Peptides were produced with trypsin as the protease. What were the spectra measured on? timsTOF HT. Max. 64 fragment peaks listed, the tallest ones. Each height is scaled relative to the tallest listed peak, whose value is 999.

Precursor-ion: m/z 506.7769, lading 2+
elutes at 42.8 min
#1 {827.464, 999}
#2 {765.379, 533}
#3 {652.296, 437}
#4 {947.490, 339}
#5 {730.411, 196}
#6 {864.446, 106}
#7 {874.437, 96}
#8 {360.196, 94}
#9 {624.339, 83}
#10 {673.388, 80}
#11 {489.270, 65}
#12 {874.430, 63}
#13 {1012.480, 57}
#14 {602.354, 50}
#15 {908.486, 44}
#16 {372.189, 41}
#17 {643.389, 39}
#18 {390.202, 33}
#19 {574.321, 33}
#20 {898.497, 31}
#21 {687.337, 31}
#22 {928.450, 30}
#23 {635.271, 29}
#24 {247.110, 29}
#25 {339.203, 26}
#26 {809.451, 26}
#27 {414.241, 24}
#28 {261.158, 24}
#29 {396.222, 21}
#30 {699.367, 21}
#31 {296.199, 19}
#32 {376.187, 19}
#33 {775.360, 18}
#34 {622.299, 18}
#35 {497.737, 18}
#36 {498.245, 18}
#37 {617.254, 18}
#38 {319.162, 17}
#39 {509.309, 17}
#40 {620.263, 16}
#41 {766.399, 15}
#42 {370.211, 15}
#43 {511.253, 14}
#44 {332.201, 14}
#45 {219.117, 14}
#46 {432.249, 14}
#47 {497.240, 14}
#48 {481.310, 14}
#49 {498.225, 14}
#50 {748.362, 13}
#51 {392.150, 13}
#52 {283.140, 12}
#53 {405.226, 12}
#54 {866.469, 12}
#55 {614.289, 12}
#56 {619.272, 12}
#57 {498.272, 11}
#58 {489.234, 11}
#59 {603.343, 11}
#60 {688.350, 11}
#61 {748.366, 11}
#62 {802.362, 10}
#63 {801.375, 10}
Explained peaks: 319.162 (y(3)) | 432.249 (y(4)) | 489.270 (y(5)) | 602.354 (y(6)) | 673.388 (y(7)) | 730.411 (y(8)) | 827.464 (y(9)) | 414.241 (y(9)(2+)) | 898.497 (y(10)) | 283.140 (b(3)) | 339.203 (internal PGAL) | 396.222 (internal PGALG) | 509.309 (internal PGALGL)
Proposed peptide: NAPGALGLN(+0.98)GK, highly likely
Elemental formula: C43H73N13O15 | Calculated monoisotopic mass: 1011.5349 Da | Precursor mass error: +4.3 ppm | Matched intensity: 37% | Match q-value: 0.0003 | Precursor neutral mass: 1011.539 Da | Residues whose order the peaks leave open: N9-K11